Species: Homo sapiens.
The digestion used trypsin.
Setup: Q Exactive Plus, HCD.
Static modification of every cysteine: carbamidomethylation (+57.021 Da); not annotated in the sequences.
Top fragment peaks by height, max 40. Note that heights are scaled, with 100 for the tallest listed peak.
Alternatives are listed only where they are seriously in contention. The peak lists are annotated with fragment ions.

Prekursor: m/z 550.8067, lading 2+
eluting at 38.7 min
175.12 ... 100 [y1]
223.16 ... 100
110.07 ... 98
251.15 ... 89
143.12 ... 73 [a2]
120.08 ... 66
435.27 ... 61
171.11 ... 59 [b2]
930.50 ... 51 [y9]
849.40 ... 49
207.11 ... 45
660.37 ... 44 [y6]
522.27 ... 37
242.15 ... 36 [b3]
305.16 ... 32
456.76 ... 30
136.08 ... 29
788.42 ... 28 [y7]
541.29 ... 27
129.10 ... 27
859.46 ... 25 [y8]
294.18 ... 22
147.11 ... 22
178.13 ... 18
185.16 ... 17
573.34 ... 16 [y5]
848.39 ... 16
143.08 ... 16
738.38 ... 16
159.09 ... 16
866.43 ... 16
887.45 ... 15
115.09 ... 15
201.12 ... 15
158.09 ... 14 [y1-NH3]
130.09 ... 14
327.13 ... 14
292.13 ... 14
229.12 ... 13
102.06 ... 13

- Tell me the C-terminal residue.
  Arginine, i.e. R.

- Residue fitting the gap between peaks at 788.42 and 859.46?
  The gap comes to 71.04. The residue that fits is alanine (A), residue mass 71.04.

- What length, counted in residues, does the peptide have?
  Residues: 11.

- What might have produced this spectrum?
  {"AVAAQSGILDR": "confident, 99%"}

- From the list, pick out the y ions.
  y1, y5, y6, y7, y8 and y9.

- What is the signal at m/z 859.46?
  At m/z 859.46: y8, corresponding to the last 8 residues (AQSGILDR), charge 1+.

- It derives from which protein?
  Sulfide:quinone oxidoreductase, mitochondrial (SQOR, Q9Y6N5), residues 348 to 358.